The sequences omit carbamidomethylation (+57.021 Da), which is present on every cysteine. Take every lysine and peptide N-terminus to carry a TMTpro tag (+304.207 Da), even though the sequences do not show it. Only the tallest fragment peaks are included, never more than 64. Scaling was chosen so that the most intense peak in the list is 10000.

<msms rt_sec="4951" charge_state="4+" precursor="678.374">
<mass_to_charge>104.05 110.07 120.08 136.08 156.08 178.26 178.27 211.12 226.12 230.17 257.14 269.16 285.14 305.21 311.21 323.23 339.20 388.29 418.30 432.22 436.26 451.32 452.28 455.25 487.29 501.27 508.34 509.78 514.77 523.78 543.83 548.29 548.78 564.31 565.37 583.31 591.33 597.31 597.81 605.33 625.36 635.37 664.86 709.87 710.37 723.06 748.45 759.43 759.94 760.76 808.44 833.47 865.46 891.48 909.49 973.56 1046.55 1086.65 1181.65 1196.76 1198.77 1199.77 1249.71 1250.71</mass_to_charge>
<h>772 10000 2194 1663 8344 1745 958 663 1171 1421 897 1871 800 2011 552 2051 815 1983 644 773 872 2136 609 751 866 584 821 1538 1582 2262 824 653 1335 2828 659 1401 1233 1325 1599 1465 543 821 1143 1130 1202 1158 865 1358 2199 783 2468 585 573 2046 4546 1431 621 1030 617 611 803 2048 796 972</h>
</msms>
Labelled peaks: 104.05 [Imm-M], 110.07 [Imm-H], 120.08 [Imm-F], 136.08 [Imm-Y], 156.08 [y1], 226.12 [internal-PGA], 257.14 [internal-HF-CO], 269.16 [y2], 285.14 [internal-HF], 305.21 [cleaved tag], 339.20 [internal-PGAI], 432.22 [y3], 436.26 [b1], 514.77 [b6-H2O 2+], 523.78 [b6 2+], 564.31 [b2], 597.31 [b7 2+], 597.81 [b7 2+ isotope], 635.37 [internal-SDK], 709.87 [b10 2+], 710.37 [b10 2+ isotope], 748.45 [internal-ISDK], 759.43 [y11 2+], 759.94 [y11 2+ isotope], 808.44 [b4], 891.48 [b5-H2O], 909.49 [b5], 1046.55 [b6]
ID: MQIMTHFPGAISDKIYIH - 0.99
Modifications: only the fixed ones | Molecular formula: C112[13C]14H198N26[15N]4O31S2 | Calculated mass: 2709.4632 Da | Intensity explained: 61% | Protein: D-beta-hydroxybutyrate dehydrogenase, mitochondrial (Bdh1, Q80XN0) | Measured neutral mass: 2709.467 Da | Residues the ladder does not order: I3-M4, P8-A10, I11-I15

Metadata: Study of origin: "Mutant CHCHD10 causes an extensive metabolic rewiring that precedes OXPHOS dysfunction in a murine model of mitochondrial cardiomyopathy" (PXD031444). The sample originates from Mus musculus. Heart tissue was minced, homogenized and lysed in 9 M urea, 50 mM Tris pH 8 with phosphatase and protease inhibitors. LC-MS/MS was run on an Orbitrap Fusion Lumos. Conditions of this sample: material: heart. Digestion protease: trypsin. MS2 spectra: HCD, acquired on Orbitrap Fusion Lumos.